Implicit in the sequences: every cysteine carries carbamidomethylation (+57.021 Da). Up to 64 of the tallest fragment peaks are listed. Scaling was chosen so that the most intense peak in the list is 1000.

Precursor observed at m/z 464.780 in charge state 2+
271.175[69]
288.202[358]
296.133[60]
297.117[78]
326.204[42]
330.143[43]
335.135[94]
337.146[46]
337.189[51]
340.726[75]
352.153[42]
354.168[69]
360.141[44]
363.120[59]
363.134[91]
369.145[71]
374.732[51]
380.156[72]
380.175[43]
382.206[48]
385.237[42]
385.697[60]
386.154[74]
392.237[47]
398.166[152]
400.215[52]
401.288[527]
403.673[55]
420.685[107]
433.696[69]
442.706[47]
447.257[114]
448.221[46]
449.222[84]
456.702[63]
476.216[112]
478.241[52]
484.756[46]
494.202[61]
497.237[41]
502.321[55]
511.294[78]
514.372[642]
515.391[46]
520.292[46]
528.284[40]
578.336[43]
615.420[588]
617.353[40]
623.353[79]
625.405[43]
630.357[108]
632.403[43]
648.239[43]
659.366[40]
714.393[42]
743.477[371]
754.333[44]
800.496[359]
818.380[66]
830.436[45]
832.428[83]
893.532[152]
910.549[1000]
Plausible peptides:
  QGQTLILR (confidence 99%)
Modifications: none | Formula: C40H73N13O12 | Calculated mass: 927.5502 Da | Explained intensity: 45% | Bonds covered: 6 of 7 | From protein: Feruloyl-CoA synthetase (CCNA_00395, A0A0H3C4G9) | Taxon: Caulobacter vibrioides | Neutral mass: 927.545 Da | Residues whose order the peaks leave open: L7-R8
Marked peaks: y2-NH3 at 271.18 | y2 at 288.20 | b3-H2O at 296.13 | b3-NH3 at 297.12 | y7-NH3^2 at 392.24 | b4-NH3 at 398.17 | y3 at 401.29 | y4 at 514.37 | b5 at 528.28 | y5 at 615.42 | b6-H2O at 623.35 | y6 at 743.48 | y7 at 800.50

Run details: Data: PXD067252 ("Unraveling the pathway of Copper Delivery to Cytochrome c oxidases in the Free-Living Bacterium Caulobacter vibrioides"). Sample organism: Caulobacter vibrioides NA1000. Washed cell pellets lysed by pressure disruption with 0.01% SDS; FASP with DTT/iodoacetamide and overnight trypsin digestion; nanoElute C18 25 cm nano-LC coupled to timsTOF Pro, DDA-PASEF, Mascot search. Experimental condition: strain: NA1000; material: whole cells. Protein digestion was performed with trypsin. The mass spectrometer was timsTOF Pro.